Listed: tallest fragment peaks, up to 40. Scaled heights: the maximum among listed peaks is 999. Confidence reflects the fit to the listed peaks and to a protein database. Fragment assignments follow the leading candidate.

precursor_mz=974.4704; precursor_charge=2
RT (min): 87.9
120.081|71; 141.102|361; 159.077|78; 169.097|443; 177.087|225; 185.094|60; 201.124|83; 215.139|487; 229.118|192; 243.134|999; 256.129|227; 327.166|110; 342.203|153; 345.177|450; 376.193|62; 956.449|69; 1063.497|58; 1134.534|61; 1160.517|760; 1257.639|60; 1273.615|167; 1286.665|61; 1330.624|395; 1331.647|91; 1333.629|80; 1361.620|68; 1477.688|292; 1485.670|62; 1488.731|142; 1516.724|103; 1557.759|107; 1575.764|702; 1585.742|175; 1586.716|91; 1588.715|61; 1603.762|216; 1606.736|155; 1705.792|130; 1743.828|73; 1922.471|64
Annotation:
177.087 → y2
345.177 → y4
1160.517 → y12
1273.615 → y13
1330.624 → y14
1477.688 → y15
1606.736 → y16
1705.792 → y17
243.134 → b2
342.203 → b3
1516.724 → b14
1603.762 → b15
159.077 → y2-H2O
327.166 → y4-H2O
1588.715 → y16-H2O
1585.742 → b15-H2O
1586.716 → b15-NH3
215.139 → a2
1488.731 → a14
1575.764 → a15
141.102 → int(PA-CO)
169.097 → int(PA)
185.094 → int(SP)
201.124 → int(EV-CO)
229.118 → int(EV)
256.129 → int(SPA)
120.081 → F immonium
Proposed peptide: IEVEFGLPRDEGSSSPASA
Match confidence: 99%
Other candidates: none close
Modified residues: none | Chemical formula: C83H130N22O32 | Calculated monoisotopic mass: 1946.9222 Da | Error: +2.1 ppm | Cleavages seen: 9 of 18 | Precursor neutral mass: 1946.926 Da | Order not shown by the fragments: I1-E2, P8-S14, P16-A17, S18-A19

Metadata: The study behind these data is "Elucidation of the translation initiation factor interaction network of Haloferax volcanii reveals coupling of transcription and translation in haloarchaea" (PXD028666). Sample: Haloferax volcanii. Experimental condition: material: cytoplasmic extract, nickel affinity eluate; extract: His6-tag co-affinity isolation, tryptic digest. The peptides come from proteins digested with trypsin. MS2 spectra: HCD, acquired on LTQ Orbitrap Velos.